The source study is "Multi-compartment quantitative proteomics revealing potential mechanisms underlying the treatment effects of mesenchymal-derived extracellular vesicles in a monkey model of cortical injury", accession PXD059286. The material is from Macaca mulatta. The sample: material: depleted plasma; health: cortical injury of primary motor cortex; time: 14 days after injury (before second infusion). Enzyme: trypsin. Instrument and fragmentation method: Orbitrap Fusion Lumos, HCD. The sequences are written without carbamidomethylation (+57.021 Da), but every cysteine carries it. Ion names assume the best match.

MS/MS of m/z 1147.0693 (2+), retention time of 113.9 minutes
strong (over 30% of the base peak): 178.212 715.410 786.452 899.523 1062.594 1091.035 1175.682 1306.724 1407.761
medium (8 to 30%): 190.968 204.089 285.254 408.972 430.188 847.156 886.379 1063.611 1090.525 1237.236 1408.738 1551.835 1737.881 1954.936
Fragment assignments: y7 = 715.410, y8 = 786.452, y9 = 899.523, y10 = 1062.594, y20^2+ = 1090.525, y20^2+ isotope = 1091.035, y11 = 1175.682, y14 = 1551.835, y16 = 1737.881, y18 = 1954.936
Peptide: LPQGCGEQTM(ox)IYLAPTLAASR
ID confidence: 90%
Not ruled out: none
Elemental formula: C98H161N27O32S2
Calculated monoisotopic mass: 2292.1242 Da
Intensity explained: 64%
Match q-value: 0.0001
Measured neutral mass: 2292.124 Da